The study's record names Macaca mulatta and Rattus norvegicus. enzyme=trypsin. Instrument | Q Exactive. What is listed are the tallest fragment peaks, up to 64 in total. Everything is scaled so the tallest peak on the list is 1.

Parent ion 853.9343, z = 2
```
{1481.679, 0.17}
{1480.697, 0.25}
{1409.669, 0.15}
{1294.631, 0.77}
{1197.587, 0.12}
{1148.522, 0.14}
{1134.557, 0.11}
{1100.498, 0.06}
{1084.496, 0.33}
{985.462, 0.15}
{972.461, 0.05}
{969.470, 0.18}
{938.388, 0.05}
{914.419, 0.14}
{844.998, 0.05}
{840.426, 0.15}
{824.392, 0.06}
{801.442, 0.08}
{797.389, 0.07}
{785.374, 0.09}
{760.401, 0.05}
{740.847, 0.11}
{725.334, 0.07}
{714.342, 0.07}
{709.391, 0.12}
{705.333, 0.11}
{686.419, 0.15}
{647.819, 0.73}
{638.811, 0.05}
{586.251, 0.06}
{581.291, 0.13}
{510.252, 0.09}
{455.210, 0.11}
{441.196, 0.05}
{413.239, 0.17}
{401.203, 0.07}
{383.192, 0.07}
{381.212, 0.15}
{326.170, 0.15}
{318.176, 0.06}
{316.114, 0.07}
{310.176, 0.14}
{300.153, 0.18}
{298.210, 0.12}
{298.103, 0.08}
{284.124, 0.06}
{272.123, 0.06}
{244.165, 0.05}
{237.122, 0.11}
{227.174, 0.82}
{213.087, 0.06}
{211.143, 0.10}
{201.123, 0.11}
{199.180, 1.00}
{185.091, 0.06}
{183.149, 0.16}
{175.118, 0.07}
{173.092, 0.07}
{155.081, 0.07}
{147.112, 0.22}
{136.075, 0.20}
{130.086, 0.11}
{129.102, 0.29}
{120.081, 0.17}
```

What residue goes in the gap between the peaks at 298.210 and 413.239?
The two peaks differ by 115.029; this matches aspartate (D), residue mass 115.027.

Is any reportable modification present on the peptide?
None.

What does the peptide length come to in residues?
The peptide has 15 residues.

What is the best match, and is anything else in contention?
ILADPLDEMKAEAYK
How sure: 99%

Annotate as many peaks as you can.
y_1-H2O (129.102), y_1-NH3 (130.086), imm Y (136.075), y_1 (147.112), internal-PL-CO (183.149), internal-DP-CO (185.091), a_2 (199.180), internal-PL (211.143), internal-DP (213.087), b_2 (227.174), internal-AEA (272.123), internal-ADP (284.124), b_3 (298.210), internal-LAD (300.153), y_2 (310.176), internal-DPL (326.170), y_3 (381.212), b_4 (413.239), internal-DPLD (441.196), internal-PLDE (455.210), y_4 (510.252), y_5 (581.291), internal-PLDEM (586.251), y_11-H2O²⁺ (638.811), y_11²⁺ (647.819), y_12²⁺ (705.333), y_6 (709.391), internal-PLDEMK (714.342), y_13²⁺ (740.847), y_14²⁺ (797.389), y_7 (840.426), y_8 (969.470), y_9 (1084.496), y_10 (1197.587), y_11 (1294.631), y_12 (1409.669), y_13 (1480.697)

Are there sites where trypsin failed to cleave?
Missed cleavage count: 1; located after K10.

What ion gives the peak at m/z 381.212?
For m/z 381.212, the assignment is y_3: the last 3 residues (AYK), charge 1+.

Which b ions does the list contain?
b2, b3 and b4.